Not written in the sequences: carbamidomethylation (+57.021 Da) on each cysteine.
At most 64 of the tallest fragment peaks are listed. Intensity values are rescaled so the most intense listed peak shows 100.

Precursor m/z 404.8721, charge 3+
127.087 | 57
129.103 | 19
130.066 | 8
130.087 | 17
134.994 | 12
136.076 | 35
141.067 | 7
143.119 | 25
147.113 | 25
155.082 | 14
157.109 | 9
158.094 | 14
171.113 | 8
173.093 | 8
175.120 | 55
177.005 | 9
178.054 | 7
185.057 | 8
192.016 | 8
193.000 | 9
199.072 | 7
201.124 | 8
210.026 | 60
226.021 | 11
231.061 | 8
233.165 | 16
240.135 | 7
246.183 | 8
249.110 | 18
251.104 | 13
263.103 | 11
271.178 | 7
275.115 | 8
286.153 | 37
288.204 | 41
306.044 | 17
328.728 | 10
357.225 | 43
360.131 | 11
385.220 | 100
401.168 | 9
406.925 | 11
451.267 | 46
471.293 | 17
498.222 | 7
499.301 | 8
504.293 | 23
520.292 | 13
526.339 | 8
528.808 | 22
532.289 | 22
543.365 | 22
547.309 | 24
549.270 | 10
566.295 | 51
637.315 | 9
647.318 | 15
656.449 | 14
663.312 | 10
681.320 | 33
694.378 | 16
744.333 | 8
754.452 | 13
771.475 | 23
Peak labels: imm. Y (136.076), y1-H2O (157.109), y1-NH3 (158.094), y1 (175.120), DD internal (231.061), FD internal (263.103), y2-NH3 (271.178), b2 (286.153), y2 (288.204), a3 (357.225), b3 (385.220), y3 (451.267), a4 (504.293), b4 (532.289), y4-NH3 (549.270), y4 (566.295), b5 (647.318), y5-H2O (663.312), y5 (681.320), b6-H2O (744.333)
Leading candidate: REVFDDYLR
Confidence in the match: 99%
Modifications: none; Elemental formula: C54H81N15O17; Monoisotopic mass: 1211.5935 Da; Share of listed intensity explained: 47%; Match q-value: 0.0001; Taxon: Chlamydomonas reinhardtii; Observed mass: 1211.594 Da; Residues the ladder does not order: R1-E2

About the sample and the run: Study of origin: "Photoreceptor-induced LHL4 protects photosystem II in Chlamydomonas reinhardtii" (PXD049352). The sample originates from Chlamydomonas reinhardtii. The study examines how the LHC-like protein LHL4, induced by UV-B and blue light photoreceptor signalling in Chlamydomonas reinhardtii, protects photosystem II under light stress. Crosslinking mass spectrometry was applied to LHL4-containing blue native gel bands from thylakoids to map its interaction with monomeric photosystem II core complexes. Protein cleavage by trypsin. The experiment used Orbitrap Exploris 480 as its mass spectrometer.